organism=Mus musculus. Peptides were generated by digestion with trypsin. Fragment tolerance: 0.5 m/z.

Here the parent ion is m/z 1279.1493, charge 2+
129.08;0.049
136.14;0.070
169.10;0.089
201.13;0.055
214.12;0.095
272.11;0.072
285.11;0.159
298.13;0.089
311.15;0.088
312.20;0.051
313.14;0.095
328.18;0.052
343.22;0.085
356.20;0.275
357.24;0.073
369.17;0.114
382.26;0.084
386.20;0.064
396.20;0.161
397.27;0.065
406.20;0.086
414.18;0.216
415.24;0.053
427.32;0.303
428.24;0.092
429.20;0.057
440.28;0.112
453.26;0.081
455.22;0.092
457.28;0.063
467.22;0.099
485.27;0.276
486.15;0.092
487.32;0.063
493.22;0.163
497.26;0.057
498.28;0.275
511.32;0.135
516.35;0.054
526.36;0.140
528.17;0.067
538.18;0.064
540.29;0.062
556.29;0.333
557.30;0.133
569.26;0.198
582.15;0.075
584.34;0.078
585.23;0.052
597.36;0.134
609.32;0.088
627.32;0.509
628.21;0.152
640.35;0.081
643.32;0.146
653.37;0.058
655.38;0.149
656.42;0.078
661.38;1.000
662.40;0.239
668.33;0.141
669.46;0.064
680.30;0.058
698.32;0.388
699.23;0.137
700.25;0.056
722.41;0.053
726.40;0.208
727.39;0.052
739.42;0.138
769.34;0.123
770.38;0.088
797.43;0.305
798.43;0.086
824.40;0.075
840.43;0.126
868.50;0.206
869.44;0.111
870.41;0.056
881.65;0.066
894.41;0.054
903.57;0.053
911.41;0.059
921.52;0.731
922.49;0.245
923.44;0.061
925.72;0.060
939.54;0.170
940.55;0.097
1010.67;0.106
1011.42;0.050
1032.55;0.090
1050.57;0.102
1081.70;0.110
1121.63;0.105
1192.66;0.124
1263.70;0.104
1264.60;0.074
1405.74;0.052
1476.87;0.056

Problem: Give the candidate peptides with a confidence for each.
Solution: EAAAAAAAAVAAAAAAAAAAEPYPASGTTK (near certain, 99%)

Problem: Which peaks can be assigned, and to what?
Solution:
661.38 y7
921.52 y9
627.32 b8
698.32 b9
556.29 b7
797.43 b10
485.27 b6
922.49 y9+i
662.40 y7+i
414.18 b5
868.50 b11
939.54 b12
493.22 y5
396.20 b5-H2O
628.21 b8+i
643.32 y7-H2O
699.23 b9+i
557.30 b7+i
840.43 a11
1192.66 y12
869.44 b11+i
1081.70 b14
1010.67 b13
1121.63 y11
1263.70 y13
1050.57 y10
467.22 b6-H2O
940.55 b12+i
486.15 b6+i
1032.55 y10-H2O
609.32 b8-H2O
798.43 b10+i
406.20 y4
343.22 b4
824.40 y8
1264.60 y13+i
272.11 b3
136.14 immonium Y
538.18 b7-H2O
386.20 a5
457.28 a6
680.30 b9-H2O
1476.87 y16
201.13 b2
903.57 y9-H2O
415.24 b5+i
1405.74 y15
129.08 y1-H2O